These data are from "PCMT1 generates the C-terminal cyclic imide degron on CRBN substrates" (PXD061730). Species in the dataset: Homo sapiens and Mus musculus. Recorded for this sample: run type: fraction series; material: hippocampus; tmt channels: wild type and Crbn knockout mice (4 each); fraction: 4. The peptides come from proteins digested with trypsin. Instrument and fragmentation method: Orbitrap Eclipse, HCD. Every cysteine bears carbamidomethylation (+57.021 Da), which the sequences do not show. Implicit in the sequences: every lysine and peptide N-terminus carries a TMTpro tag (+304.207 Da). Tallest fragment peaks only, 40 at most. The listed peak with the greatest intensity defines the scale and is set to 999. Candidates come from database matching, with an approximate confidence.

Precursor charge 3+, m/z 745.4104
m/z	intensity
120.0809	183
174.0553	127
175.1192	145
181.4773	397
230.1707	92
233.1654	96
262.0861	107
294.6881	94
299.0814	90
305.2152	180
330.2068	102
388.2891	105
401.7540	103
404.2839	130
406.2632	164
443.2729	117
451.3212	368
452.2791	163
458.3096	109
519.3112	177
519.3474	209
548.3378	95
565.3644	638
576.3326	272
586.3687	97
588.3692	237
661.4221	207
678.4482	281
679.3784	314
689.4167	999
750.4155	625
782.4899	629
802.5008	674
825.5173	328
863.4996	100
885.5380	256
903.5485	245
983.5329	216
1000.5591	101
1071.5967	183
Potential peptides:
1) VDGLLTCCSVFINK (99%)
PTMs: only the fixed ones
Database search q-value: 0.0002
Source protein: N(G),N(G)-dimethylarginine dimethylaminohydrolase 1 (Ddah1, Q9CWS0)
Location: 268-281
Neutral mass: 2233.209 Da
Order taken from the database: C7-V10
Ion assignments:
  120.0809 immonium F
  262.0861 int TC
  305.2152 cleaved tag
  404.2839 b1
  451.3212 y1
  519.3112 b2
  548.3378 a3
  565.3644 y2
  576.3326 b3
  661.4221 y3-NH3
  678.4482 y3
  689.4167 b4
  802.5008 b5
  825.5173 y4
  885.5380 b6-H2O
  903.5485 b6